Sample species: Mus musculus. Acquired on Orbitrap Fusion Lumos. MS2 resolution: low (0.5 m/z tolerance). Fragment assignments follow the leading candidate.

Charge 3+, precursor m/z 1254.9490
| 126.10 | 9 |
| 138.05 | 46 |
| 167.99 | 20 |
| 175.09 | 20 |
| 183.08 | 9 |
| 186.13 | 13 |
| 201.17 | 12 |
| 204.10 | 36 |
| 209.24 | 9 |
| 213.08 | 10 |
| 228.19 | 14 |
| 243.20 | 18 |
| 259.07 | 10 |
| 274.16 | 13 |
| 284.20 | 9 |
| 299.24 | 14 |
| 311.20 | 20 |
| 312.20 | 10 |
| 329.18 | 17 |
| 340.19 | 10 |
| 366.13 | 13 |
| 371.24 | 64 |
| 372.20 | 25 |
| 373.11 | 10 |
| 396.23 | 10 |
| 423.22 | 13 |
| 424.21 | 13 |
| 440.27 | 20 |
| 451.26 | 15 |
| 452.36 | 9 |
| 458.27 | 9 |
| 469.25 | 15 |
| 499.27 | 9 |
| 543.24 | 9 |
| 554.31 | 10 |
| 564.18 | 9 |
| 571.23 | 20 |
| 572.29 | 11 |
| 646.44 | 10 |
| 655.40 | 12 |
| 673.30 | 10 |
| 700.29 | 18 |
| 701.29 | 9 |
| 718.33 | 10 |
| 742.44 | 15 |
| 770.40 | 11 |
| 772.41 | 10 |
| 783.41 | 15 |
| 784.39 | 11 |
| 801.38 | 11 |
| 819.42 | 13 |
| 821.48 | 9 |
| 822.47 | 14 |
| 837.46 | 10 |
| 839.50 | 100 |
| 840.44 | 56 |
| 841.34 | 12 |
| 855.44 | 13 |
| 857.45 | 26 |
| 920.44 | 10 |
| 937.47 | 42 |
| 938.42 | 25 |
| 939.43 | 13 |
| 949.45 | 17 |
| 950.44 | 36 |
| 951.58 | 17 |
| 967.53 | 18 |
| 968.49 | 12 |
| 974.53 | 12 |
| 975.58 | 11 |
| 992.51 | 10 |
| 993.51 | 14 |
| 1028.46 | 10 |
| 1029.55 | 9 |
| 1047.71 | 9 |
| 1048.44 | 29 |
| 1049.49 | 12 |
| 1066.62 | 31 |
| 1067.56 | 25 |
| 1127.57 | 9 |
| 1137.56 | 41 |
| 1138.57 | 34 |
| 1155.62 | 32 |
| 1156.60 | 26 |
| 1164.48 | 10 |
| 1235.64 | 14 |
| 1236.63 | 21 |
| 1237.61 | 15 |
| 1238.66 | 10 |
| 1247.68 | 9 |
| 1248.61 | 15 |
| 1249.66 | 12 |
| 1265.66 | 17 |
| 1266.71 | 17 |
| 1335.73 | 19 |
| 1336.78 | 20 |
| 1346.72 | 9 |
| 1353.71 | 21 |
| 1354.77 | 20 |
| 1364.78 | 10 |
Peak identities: 138.05: y2^2; 175.09: y1; 274.16: y2; 340.19: b3; 371.24: y3; 440.27: y4-H2O; 451.26: b4-H2O; 458.27: y4; 469.25: b4; 554.31: a5; 655.40: y6-H2O or a6; 673.30: y6; 742.44: y7-H3PO4; 837.46: b8-H2O; 839.50: y8-H3PO4; 855.44: b8; 920.44: y8-NH3; 937.47: y8; 938.42: y8 iso1; 967.53: y9-H3PO4; 968.49: y9-H3PO4 iso1; 974.53: b9-H2O; 992.51: b9; 1048.44: y9-NH3; 1049.49: y9-NH3 iso1; 1066.62: y10-H3PO4; 1067.56: y10-H3PO4 iso1; 1127.57: a10; 1137.56: b10-H2O or y11-H3PO4; 1155.62: b10; 1156.60: b10 iso1; 1164.48: y10; 1235.64: y11; 1236.63: b11-H2O; 1237.61: b11-H2O iso1; 1265.66: y12-H3PO4; 1335.73: b12-H2O; 1353.71: b12; 1354.77: b12 iso1; 1364.78: y13-H3PO4
Best hit: EPLELTTAHYVVFPSGSLEETVQAVQPS(ph)SQSPVR, low; EPLELTTAHYVVFPSGSLEETVQAVQPSS(ph)QSPVR, very low; EPLELTTAHYVVFPSGSLEETVQAVQPSSQS(ph)PVR, very low
The doubt is over which residue is modified.
Measured neutral mass: 3761.825 Da